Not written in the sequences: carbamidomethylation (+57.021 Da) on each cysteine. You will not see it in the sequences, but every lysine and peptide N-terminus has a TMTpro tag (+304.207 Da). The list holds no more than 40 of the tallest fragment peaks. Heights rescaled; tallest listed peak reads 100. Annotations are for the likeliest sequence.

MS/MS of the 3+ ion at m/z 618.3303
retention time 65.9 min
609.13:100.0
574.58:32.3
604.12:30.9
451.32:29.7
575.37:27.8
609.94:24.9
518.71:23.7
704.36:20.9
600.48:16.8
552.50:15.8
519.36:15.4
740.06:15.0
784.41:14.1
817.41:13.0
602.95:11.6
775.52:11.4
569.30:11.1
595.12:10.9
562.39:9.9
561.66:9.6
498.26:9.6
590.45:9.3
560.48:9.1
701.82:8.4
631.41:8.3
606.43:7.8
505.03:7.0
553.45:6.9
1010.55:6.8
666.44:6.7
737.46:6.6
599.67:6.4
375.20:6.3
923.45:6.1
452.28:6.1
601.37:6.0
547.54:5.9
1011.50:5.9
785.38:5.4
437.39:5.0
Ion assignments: y3 at 375.20; b7++ at 518.71; y10-H2O++ at 602.95; b4 at 631.41; y6 at 704.36; b12++ at 775.52; y7 at 817.41
Peptide: AVGVQNYLEEAAER
Assignment confidence: probable, 90%
Other contenders: none found
Modifications: only the fixed ones; Explained intensity: 16%; Cleavages seen: 5 of 13; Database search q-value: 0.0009; Protein match: tRNA pseudouridine synthase-like 1 (PUSL1, Q8N0Z8); Residues: 37-50; Measured neutral mass: 1851.969 Da; Stretches of unproven order: A1-V4, Q5-Y7, E9-A11, E13-R14

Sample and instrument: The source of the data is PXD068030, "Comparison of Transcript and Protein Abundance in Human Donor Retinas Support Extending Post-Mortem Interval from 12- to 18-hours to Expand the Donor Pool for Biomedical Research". This sample is of Homo sapiens origin. Recorded for this sample: material: retina (macular punch inferior to fovea); mixed in multiplex: post-mortem interval 12 h and 18 h, 7 donors; fraction: high pH fraction 21% acetonitrile. The proteins underwent trypsin digestion. Instrument: Orbitrap Eclipse (fragmentation by CID). MS2 resolution: low (0.5 m/z tolerance).